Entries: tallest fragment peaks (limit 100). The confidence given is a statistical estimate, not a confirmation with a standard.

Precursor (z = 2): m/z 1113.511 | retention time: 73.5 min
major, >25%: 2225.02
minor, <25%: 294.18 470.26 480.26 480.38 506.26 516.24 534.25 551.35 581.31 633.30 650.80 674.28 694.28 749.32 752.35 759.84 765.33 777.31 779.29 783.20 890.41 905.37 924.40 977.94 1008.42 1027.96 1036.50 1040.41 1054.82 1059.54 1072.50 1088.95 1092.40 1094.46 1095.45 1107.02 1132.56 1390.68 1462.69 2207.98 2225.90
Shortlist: {"TATM[Oxidation]LC[Carbamidomethyl]AASGNPDPEITWFK": "90%"}
Monoisotopic mass: 2225.0133 Da
Matched intensity: 14%
Bond coverage: 8 of 19
Stretches of unproven order: T1-L5, S9-N11, P12-I16, F19-K20
Annotated peaks: {"1132.56": "y9", "694.28": "b6", "294.18": "y2", "765.33": "b7", "581.31": "y4", "516.24": "b5-H2O", "506.26": "a5", "1094.46": "b11", "480.26": "y3", "534.25": "b5", "905.37": "b9-H2O", "1390.68": "y12", "470.26": "b5-CH4SO"}

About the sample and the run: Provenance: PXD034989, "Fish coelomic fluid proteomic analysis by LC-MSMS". enzyme=trypsin. Instrument = timsTOF Pro.